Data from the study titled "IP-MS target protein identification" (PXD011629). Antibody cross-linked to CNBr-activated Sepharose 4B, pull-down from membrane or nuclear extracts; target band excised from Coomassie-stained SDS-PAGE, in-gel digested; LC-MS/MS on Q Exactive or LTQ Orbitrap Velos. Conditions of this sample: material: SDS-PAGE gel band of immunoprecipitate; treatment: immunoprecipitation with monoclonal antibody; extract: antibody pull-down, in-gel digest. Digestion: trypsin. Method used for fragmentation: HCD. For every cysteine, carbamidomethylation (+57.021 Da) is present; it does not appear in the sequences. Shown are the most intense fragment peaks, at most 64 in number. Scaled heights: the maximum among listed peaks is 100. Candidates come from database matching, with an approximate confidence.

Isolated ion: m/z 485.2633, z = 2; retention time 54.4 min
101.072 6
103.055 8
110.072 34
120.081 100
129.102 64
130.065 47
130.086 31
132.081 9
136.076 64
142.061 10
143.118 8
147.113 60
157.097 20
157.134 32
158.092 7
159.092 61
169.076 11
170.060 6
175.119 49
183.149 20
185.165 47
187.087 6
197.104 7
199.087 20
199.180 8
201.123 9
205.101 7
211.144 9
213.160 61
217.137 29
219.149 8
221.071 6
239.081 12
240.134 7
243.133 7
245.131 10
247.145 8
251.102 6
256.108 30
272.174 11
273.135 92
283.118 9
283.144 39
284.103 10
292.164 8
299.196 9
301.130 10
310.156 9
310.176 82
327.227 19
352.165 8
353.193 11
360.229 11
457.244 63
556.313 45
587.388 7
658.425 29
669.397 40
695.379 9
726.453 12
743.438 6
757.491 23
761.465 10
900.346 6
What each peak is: 147.113 y(1); 310.176 y(2); 457.244 y(3); 556.313 y(4); 669.397 y(5); 301.130 b(2); 129.102 y(1)-H2O; 130.086 y(1)-NH3; 292.164 y(2)-H2O; 283.118 b(2)-H2O; 284.103 b(2)-NH3; 273.135 a(2); 185.165 int. LV-CO; 213.160 int. LV; 219.149 int. VF-CO; 247.145 int. VF; 360.229 int. LVF; 120.081 imm(F); 136.076 imm(Y); 159.092 imm(W)
Candidate peptides:
* NWLVFYK | 99%
Error: +0.1 ppm; Explained intensity: 57%; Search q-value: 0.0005; Neutral mass: 968.512 Da